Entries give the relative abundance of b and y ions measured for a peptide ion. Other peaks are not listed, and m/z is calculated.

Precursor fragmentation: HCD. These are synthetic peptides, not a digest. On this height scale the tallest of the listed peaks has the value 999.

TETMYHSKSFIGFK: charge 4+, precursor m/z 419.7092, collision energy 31
147.113|686 [y1] / 231.098|343 [b2] / 294.181|202 [y2] / 332.145|71 [b3] / 350.863|40 [y9(3+)] /
351.203|999 [y3] / 405.217|141 [y10(3+)] / 457.261|182 [y8(2+)] / 464.287|444 [y4] / 482.580|121 [y12(3+)] /
525.790|726 [y9(2+)] / 533.237|101 [b9(2+)] / 607.322|676 [y10(2+)] / 611.355|182 [y5] / 672.842|363 [y11(2+)] /
698.387|444 [y6] / 723.366|101 [y12(2+)] / 826.482|131 [y7] / 913.514|464 [y8] / 1050.573|40 [y9]

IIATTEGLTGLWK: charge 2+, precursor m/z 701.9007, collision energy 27
147.113|50 [y1] / 227.175|769 [b2] / 298.213|210 [b3] / 333.192|120 [y2] / 399.260|60 [b4] /
446.276|20 [y3] / 502.774|30 [y9(2+)] / 503.298|110 [y4] / 553.298|20 [y10(2+)] / 588.817|100 [y11(2+)] /
604.345|120 [y5] / 629.350|20 [b6] / 645.359|20 [y12(2+)] / 686.372|20 [b7] / 717.429|40 [y6] /
774.451|290 [y7] / 903.493|200 [y8] / 1004.541|290 [y9] / 1105.589|340 [y10] / 1176.626|999 [y11] /
1289.710|50 [y12]

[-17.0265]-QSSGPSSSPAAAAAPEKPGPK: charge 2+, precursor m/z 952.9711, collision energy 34
244.166|100 [y2] / 286.103|20 [b3] / 301.187|80 [y3] / 343.125|330 [b4] / 398.240|999 [y4] /
440.178|150 [b5] / 518.793|20 [y11(2+)] / 526.335|300 [y5] / 527.210|569 [b6] / 554.311|10 [y12(2+)] /
602.838|190 [y13(2+)] / 614.242|20 [b7] / 646.354|50 [y14(2+)] / 655.377|20 [y6] / 689.870|20 [y15(2+)] /
701.274|30 [b8] / 752.430|999 [y7] / 781.912|50 [y17(2+)] / 810.423|20 [y18(2+)] / 823.467|410 [y8] /
869.364|40 [b10] / 894.504|370 [y9] / 940.401|30 [b11] / 965.541|380 [y10] / 1011.438|30 [b12] /
1036.579|250 [y11] / 1082.475|20 [b13] / 1107.616|100 [y12] / 1204.668|829 [y13] / 1291.700|200 [y14] /
1378.733|90 [y15] / 1465.765|40 [y16]

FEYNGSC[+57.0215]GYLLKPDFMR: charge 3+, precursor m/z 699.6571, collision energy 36
175.119|150 [y1] / 277.118|460 [b2] / 306.159|30 [y2] / 333.157|20 [y5(2+)] / 397.205|40 [y6(2+)] /
453.228|410 [y3] / 510.289|30 [y8(2+)] / 568.255|60 [y4] / 591.821|30 [y9(2+)] / 620.331|50 [y10(2+)] /
665.308|999 [y5] / 700.347|70 [y11(2+)] / 743.863|50 [y12(2+)] / 772.373|140 [y13(2+)] / 793.403|460 [y6] /
829.395|90 [y14(2+)] / 906.487|440 [y7] / 910.927|50 [y15(2+)] / 1019.571|330 [y8] / 1182.634|90 [y9] /
1239.655|210 [y10] / 1399.686|100 [y11] / 1486.718|20 [y12] / 1543.740|40 [y13]

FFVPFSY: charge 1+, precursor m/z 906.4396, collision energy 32
182.081|60 [y1] / 269.113|290 [y2] / 295.144|599 [b2] / 394.213|50 [b3] / 416.182|200 [y3] /
491.265|30 [b4] / 513.234|999 [y4] / 612.303|90 [y5]

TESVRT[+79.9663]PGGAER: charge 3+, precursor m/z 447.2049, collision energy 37
175.119|579 [y1] / 231.098|310 [b2] / 293.651|30 [y6(2+)] / 304.162|110 [y2] / 375.199|40 [y3] /
384.158|30 [y7(2+)] / 432.220|140 [y4] / 489.242|300 [y5] / 511.743|40 [y9(2+)] / 555.259|230 [y10(2+)] /
586.294|999 [y6]

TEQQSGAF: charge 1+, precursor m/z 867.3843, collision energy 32
166.086|110 [y1] / 231.098|649 [b2] / 237.123|130 [y2] / 359.156|999 [b3] / 487.215|569 [b4] /
509.235|190 [y5] / 574.247|410 [b5] / 702.305|260 [b7]

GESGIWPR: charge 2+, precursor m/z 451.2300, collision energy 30
175.119|130 [y1] / 187.071|400 [b2] / 272.172|410 [y2] / 274.103|50 [b3] / 286.171|50 [y4(2+)] /
331.125|40 [b4] / 444.209|40 [b5] / 458.251|749 [y3] / 571.335|150 [y4] / 628.357|360 [y5] /
715.389|999 [y6]

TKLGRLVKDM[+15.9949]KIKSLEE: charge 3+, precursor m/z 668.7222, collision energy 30
148.060|730 [y1] / 230.150|346 [b2] / 343.234|115 [b3] / 448.806|77 [b8(2+)] / 497.268|230 [y8(2+)] /
506.319|230 [b9(2+)] / 554.781|77 [y9(2+)] / 579.837|115 [b10(2+)] / 605.314|269 [y5] / 618.829|77 [y10(2+)] /
643.884|192 [b11(2+)] / 700.426|77 [b12(2+)] / 718.398|192 [y6] / 764.474|154 [b13(2+)] / 768.509|154 [b7] /
807.990|115 [b14(2+)] / 831.466|269 [y14(2+)] / 846.493|115 [y7] / 864.532|307 [b15(2+)] / 888.008|999 [y15(2+)] /
896.604|154 [b8] / 929.053|269 [b16(2+)] / 1011.631|269 [b9]

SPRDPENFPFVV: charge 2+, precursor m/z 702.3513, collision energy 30
118.086|30 [y1] / 217.155|250 [y2] / 341.193|20 [b3] / 364.223|10 [y3] / 398.683|70 [b7(2+)] /
456.220|80 [b4] / 461.276|300 [y4] / 472.217|230 [b8(2+)] / 520.743|549 [b9(2+)] / 553.273|20 [b5] /
594.278|260 [b10(2+)] / 608.344|40 [y5] / 643.812|90 [b11(2+)] / 682.315|70 [b6] / 796.358|250 [b7] /
943.427|999 [b8] / 1040.480|30 [b9] / 1187.548|410 [b10] / 1286.616|20 [b11]

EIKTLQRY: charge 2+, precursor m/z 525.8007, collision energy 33
182.081|160 [y1] / 243.134|30 [b2] / 338.182|60 [y2] / 371.229|20 [b3] / 404.737|380 [y6(2+)] /
435.264|160 [b7(2+)] / 461.279|80 [y7(2+)] / 466.241|180 [y3] / 472.277|20 [b4] / 579.325|400 [y4] /
680.373|999 [y5] / 808.468|450 [y6]